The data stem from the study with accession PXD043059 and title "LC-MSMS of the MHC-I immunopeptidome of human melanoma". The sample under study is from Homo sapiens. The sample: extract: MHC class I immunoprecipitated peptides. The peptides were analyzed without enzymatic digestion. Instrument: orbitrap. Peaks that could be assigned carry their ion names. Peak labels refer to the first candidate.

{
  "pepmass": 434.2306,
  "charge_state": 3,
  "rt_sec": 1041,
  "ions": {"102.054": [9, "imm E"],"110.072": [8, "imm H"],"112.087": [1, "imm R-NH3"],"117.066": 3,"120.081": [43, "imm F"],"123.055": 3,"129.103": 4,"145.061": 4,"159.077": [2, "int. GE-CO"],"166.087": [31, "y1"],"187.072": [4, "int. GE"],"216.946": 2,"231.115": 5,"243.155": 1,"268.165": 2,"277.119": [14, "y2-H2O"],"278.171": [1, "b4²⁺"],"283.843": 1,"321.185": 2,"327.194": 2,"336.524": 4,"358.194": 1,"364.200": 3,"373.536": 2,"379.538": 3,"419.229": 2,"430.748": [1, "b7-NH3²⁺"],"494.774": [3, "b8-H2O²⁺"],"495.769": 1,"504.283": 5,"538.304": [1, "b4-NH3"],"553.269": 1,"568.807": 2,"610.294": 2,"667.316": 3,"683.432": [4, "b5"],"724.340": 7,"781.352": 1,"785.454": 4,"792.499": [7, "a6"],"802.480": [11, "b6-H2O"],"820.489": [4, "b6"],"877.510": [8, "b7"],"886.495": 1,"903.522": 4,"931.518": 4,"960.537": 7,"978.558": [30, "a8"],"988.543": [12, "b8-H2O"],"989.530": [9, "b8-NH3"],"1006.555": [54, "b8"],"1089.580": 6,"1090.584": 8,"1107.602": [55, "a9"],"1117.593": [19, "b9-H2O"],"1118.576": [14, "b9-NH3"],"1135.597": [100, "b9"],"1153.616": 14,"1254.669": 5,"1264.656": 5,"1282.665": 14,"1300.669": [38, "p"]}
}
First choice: RLREKHGEEF
P(correct): 99%
Modified residues: none
Molecular formula: C56H89N19O17
Theoretical neutral mass: 1299.6684 Da
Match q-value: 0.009
Protein: Pre-mRNA-splicing factor SYF2 (SYF2, O95926)
Residues: 151-160
Stretches of unproven order: R1-E4